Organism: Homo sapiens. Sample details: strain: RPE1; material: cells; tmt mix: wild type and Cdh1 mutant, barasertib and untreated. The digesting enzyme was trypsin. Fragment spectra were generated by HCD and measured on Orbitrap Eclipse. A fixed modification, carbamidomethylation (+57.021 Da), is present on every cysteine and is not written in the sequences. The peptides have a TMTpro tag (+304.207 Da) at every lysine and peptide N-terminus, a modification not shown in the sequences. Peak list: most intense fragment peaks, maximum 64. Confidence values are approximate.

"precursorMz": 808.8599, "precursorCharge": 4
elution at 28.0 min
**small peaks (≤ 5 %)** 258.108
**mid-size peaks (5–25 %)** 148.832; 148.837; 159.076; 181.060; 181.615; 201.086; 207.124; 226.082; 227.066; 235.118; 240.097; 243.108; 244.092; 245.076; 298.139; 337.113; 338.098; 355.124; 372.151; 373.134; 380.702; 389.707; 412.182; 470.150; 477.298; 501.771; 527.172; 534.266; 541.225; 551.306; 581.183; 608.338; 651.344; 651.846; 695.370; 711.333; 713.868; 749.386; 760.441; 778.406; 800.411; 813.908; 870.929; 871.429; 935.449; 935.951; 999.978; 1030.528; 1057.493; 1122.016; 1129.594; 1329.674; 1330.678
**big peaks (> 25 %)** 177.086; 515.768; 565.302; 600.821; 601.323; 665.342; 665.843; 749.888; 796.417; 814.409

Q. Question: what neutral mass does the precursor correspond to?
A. The expression (m/z − 1.00728) × 4 evaluates to 3231.410 Da.

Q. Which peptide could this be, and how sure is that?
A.
1. TAMSTPHVAEPAENEQDEQDENGAEASA	0.99

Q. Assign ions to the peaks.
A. 159.08 y2-H2O, 177.09 y2, 201.09 internal AE, 207.12 internal PH-CO, 226.08 internal EN-H2O, 227.07 internal DE-H2O, 235.12 internal PH, 240.10 internal EQ-H2O, 243.11 internal NGA, 244.09 internal EN, 245.08 internal DE, 258.11 internal EQ, 298.14 internal AEP, 355.12 internal ENE-H2O, 372.15 internal NEQ, 373.13 internal ENE, 412.18 internal PAEN, 477.30 b2, 515.77 b7 2+, 534.27 internal PHVAE, 541.23 internal PAENE, 565.30 b8 2+, 600.82 b9 2+, 601.32 b9 2+ 13C, 608.34 b3, 665.34 b10 2+, 665.84 b10 2+ 13C, 695.37 b4, 713.87 b11 2+, 749.39 b12 2+, 749.89 b12 2+ 13C, 778.41 b5-H2O, 796.42 b5, 813.91 b13 2+, 814.41 b13 2+ 13C, 870.93 b14 2+, 935.45 b15 2+, 935.95 b15 2+ 13C, 1030.53 b7, 1129.59 b8, 1329.67 b10, 1330.68 b10 13C

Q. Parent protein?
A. Moesin (MSN, P26038), residues 465 to 492.

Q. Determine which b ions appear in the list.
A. b2, b3, b4, b5, b7, b8, b9, b10, b11, b12, b13, b14 and b15.

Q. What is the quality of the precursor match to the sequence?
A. That is an error of +1.1 ppm, since the calculated m/z is 808.8590.